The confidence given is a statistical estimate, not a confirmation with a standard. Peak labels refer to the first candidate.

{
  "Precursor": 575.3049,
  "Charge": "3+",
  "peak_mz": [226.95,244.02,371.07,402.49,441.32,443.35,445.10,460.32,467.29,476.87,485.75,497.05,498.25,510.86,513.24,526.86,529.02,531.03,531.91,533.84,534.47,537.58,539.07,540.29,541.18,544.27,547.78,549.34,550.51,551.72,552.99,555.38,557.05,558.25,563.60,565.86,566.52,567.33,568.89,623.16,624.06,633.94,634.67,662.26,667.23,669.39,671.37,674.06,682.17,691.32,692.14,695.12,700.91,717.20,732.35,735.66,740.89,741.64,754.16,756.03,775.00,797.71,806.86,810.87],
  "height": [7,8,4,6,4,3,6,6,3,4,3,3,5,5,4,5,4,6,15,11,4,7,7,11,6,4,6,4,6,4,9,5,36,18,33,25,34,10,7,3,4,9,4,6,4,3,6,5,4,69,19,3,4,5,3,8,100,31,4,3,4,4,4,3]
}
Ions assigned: 498.25 = y4; 533.84 = y9++; 633.94 = y11++; 691.32 = y12++; 740.89 = y13++; 244.02 = b2; 557.05 = b10++
Top candidate: DQVDTVIQTIIDHAR
Confidence: very high, 99%
Alternative assignments: none
PTMs: none
Elemental formula: C73H122N22O26
Matched intensity: 36%
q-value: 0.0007
Observed mass: 1722.893 Da

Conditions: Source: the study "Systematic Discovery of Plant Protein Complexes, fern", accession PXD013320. Organism(s): Ceratopteris richardii. Recorded for this sample: run type: fraction series; material: frond extract; extract: native extract, size exclusion chromatography. Digest: trypsin. Mass spectrometer: Orbitrap Fusion. Fragments were measured at unit resolution, so match them within 0.5 m/z.